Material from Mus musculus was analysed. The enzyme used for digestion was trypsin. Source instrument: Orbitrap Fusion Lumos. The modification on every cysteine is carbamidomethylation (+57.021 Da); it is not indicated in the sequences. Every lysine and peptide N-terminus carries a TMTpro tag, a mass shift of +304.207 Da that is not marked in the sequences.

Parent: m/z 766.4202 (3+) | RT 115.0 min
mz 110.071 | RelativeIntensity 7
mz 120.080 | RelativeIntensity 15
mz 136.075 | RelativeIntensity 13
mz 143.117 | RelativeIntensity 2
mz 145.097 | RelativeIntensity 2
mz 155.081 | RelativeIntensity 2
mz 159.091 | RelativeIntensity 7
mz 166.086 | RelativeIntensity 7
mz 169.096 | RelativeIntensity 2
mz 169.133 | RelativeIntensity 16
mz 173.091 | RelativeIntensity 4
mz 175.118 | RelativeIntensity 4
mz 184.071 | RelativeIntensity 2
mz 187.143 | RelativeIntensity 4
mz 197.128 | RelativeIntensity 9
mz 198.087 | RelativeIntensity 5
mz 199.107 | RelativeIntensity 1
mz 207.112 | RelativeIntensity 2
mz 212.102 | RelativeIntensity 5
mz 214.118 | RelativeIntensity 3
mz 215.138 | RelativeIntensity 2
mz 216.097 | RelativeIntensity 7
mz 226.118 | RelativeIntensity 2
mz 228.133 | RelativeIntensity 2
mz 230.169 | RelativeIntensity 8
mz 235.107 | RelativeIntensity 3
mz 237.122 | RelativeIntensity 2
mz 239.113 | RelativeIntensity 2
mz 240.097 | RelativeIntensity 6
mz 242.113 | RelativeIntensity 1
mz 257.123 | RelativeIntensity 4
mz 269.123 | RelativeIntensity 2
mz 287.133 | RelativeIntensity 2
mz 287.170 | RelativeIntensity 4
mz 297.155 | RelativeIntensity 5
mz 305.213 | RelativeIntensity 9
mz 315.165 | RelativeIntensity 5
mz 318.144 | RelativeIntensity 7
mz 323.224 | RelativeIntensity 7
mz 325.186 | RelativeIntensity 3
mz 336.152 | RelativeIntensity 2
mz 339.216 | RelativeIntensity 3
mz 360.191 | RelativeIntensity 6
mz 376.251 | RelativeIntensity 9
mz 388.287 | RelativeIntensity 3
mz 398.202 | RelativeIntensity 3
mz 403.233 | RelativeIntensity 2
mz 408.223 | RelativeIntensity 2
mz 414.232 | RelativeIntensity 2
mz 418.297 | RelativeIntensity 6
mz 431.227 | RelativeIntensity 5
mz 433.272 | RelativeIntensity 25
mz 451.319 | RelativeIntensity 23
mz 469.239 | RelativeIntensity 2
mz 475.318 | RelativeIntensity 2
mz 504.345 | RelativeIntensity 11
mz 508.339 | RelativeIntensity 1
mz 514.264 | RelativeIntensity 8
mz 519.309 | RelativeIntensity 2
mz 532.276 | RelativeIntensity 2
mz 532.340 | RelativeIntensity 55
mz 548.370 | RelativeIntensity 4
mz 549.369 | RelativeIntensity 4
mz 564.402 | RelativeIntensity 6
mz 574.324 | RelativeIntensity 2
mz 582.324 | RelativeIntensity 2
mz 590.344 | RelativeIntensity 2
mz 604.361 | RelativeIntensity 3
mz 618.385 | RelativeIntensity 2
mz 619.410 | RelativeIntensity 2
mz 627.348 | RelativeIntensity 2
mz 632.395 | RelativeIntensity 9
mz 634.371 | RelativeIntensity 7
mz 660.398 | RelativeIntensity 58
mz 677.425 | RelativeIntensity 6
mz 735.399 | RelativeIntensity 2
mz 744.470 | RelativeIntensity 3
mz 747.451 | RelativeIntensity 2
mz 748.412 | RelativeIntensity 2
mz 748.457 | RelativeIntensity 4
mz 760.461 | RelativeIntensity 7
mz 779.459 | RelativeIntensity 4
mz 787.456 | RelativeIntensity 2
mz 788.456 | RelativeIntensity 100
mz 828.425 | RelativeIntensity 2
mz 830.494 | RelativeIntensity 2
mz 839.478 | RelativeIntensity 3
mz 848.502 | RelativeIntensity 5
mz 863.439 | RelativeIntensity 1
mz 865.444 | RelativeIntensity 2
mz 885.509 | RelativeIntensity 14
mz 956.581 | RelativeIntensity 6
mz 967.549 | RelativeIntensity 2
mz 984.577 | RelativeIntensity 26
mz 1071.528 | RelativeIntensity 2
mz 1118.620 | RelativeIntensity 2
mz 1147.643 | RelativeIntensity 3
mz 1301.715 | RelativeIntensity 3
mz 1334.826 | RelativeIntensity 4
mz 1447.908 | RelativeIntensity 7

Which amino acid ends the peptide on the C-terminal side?
Phenylalanine, i.e. F.

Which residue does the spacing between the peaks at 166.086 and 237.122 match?
The gap comes to 71.036. The residue that fits is alanine (A), residue mass 71.037.

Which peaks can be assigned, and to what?
166.086: y1
237.122: y2
865.444: y9
376.251: b1
433.272: b2
532.340: b3
660.398: b4
788.456: b5
885.509: b6
984.577: b7
1147.643: b8
967.549: b7-NH3
1301.715: b10-H2O
504.345: a3
760.461: a5
956.581: a7
145.097: int AT-CO
155.081: int AT-H2O
169.133: int PV-CO
173.091: int AT
187.143: int TI-CO
197.128: int PV
198.087: int NT-H2O
207.112: int YA-CO
214.118: int VN
215.138: int TI
216.097: int NT
226.118: int QP
228.133: int VQ
235.107: int YA
257.123: int QQ
269.123: int NTA-H2O
287.133: int NTA
297.155: int VNT-H2O
315.165: int VNT
318.144: int YAT-H2O
325.186: int QPV
336.152: int YAT
360.191: int PVY
431.227: int PVYA
532.276: int PVYAT
120.080: Imm-F
136.075: Imm-Y
305.213: intact tag

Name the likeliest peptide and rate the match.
{"AGVQQPVYATIGSGIVNTAF": "99%"}

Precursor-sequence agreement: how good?
The theoretical m/z is 766.4202, which gives an error of 0.0 ppm.